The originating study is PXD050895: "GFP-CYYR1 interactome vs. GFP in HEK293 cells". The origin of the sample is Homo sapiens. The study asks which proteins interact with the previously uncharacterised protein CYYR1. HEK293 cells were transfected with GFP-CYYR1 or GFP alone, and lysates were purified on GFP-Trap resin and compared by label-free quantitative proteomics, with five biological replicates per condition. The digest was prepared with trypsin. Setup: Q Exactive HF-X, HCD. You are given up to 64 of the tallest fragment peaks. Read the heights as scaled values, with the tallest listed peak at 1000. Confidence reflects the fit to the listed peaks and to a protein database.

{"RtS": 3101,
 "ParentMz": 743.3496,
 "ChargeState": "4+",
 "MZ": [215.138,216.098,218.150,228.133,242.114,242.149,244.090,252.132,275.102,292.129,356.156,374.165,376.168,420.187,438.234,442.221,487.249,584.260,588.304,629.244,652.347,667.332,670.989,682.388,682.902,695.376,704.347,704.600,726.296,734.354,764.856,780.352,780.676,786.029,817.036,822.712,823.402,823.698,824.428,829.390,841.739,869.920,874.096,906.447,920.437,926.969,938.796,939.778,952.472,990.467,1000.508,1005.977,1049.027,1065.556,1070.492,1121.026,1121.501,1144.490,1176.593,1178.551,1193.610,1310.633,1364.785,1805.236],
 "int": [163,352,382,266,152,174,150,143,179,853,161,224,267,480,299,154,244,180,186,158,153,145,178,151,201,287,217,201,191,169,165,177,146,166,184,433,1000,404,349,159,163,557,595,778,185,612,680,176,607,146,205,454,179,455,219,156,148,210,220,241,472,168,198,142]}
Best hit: ASTNIQDTEGNTPLHLACDEERVEEAK
Estimated probability: 90%
Also possible: nothing close
Molecular formula: C121H196N36O49S
Precursor error: +0.7 ppm
Explained intensity: 19%
Cleavages seen: 10 of 26
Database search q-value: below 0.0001
Protein match: 26S proteasome non-ATPase regulatory subunit 10 (PSMD10, O75832)
Protein positions: 163-189
Protein's organism: Homo sapiens
Labelled peaks: 218.150 (y2) | 764.856 (y13(2+)) | 869.920 (y15(2+)) | 920.437 (y16(2+)) | 1005.977 (y18(2+)) | 670.989 (y18(3+)) | 1070.492 (y19(2+)) | 1121.026 (y20(2+)) | 1178.551 (y21(2+)) | 786.029 (y21(3+)) | 374.165 (b4) | 487.249 (b5) | 242.114 (b3-H2O) | 356.156 (b4-H2O)